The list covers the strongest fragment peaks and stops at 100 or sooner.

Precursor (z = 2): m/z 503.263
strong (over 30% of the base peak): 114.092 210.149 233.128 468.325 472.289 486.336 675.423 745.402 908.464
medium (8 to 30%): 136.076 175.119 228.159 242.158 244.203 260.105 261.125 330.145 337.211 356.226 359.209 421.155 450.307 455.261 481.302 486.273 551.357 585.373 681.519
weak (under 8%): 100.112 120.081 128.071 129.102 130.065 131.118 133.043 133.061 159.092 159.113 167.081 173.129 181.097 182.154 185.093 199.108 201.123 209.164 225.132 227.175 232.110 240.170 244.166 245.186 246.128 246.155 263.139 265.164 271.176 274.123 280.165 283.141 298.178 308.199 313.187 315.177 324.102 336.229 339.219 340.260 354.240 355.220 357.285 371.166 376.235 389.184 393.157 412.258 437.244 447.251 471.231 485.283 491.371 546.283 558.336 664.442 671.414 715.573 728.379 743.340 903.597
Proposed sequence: PYC(cam)IPSLR
Confidence in the match: very high
Not ruled out: none close
Modified residues: carbamidomethylation on C3
Molecular formula: C45H72N12O12S
Monoisotopic mass: 1004.5113 Da
Intensity explained: 33%
Bond coverage: 5 of 7
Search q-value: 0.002
From protein: Twinarginine translocation pathway protein, putative (ACA1_068450, L8HFQ2)
Residues: 361-368
Measured neutral mass: 1004.511 Da
Matched peaks:
  133.043 Imm-C(cam)
  136.076 Imm-Y
  175.119 y_1
  233.128 a_2
  261.125 b_2
  271.176 y_2-NH3
  280.165 int. IPS-H2O
  298.178 int. IPS
  393.157 a_3
  421.155 b_3
  455.261 y_4-NH3
  472.289 y_4
  585.373 y_5
  728.379 y_6-NH3
  745.402 y_6
  908.464 y_7

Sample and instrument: organism=Acanthamoeba castellanii str. Neff. Sample conditions: strain: Neff; material: purified mature cyst walls. Protease for the digest: trypsin.